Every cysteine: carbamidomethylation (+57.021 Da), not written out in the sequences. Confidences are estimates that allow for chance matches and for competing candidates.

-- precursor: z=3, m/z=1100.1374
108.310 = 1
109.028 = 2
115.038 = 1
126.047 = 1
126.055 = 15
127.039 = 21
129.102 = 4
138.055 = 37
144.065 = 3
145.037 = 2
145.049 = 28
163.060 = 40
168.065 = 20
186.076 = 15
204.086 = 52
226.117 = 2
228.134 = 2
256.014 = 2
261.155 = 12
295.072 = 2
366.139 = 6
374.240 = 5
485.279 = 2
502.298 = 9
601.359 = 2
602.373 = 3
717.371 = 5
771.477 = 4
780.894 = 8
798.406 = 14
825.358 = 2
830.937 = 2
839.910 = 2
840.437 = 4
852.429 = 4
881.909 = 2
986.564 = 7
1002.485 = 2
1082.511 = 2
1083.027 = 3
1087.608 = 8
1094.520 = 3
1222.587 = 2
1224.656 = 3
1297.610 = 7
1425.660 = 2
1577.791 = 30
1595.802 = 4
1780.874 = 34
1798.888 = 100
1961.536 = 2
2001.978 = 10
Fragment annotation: {"129.102": "y(1)-H2O", "138.055": "HexNAc fragment oxonium", "144.065": "HexNAc fragment oxonium", "168.065": "HexNAc-2H2O oxonium", "186.076": "HexNAc-H2O oxonium", "204.086": "HexNAc oxonium", "228.134": "internal-VQ", "261.155": "y(2)", "366.139": "HexHexNAc oxonium", "374.240": "y(3)", "485.279": "y(4)-NH3", "502.298": "y(4)", "601.359": "y(5)", "771.477": "y(7)", "798.406": "Y0 2+", "825.358": "b(9)", "986.564": "y(10)", "1082.511": "Y3 2+", "1087.608": "y(11)", "1094.520": "b(12)", "1222.587": "b(13)", "1224.656": "y(12)", "1595.802": "Y0", "1798.888": "Y1", "2001.978": "Y2"}
Leading candidate: EAGN(+1702.58)HTSGAGLVQINK
Reliability: probable, 90%
Also possible: n/a
Mods: an N-glycan of composition HexNAc2Hex8 on N4
Molecular formula: C130H216N24O74
Error: +0.8 ppm
Matched intensity: 59%
Cleavages seen: 8 of 15
Measured neutral mass: 3297.390 Da
Stretches of unproven order: E1-N4, S7-A9, G10-L11, N15-K16

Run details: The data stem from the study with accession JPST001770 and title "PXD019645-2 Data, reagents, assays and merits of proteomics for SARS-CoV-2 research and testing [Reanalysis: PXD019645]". Proteins were proteolysed with trypsin. Tandem mass spectra were obtained on Orbitrap Fusion Lumos.